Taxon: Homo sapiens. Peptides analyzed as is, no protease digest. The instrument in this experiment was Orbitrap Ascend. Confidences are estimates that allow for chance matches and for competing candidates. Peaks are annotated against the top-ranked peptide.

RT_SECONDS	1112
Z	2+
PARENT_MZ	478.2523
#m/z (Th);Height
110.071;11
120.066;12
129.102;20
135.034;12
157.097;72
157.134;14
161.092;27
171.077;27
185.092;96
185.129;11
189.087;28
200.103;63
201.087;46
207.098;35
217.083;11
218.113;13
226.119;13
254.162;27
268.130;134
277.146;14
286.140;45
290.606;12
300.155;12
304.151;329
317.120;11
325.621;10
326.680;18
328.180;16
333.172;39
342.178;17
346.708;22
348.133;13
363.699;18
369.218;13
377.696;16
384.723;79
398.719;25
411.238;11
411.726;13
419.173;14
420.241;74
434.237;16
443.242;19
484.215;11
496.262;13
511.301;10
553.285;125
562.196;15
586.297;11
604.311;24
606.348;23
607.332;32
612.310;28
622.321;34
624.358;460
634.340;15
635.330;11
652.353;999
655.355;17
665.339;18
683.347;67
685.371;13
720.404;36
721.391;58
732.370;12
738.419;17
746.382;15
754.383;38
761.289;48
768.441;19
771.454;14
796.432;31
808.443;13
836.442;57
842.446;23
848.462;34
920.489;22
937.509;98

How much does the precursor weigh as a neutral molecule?
954.490 Da; that is (m/z − 1.00728) times 2.

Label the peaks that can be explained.
m/z 120.066: y1
m/z 207.098: y2
m/z 304.151: y3
m/z 254.162: b2
m/z 496.262: b4
m/z 553.285: b5
m/z 277.146: b5²⁺
m/z 652.353: b6
m/z 326.680: b6²⁺
m/z 836.442: b8
m/z 189.087: y2-H2O
m/z 286.140: y3-H2O
m/z 634.340: b6-H2O
m/z 635.330: b6-NH3
m/z 624.358: a6
m/z 808.443: a8
m/z 129.102: int GV-CO
m/z 157.097: int GV
m/z 185.092: int PS

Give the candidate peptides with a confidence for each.
#1 RPNQGVPST [99%]

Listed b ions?
b2, b4, b5, b6 and b8.

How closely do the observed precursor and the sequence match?
A theoretical m/z of 478.2514 puts the error at +1.8 ppm.

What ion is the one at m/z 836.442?
Ion: b8. m/z: 836.442. Corresponds to the first 8 residues (RPNQGVPS), charge 1+.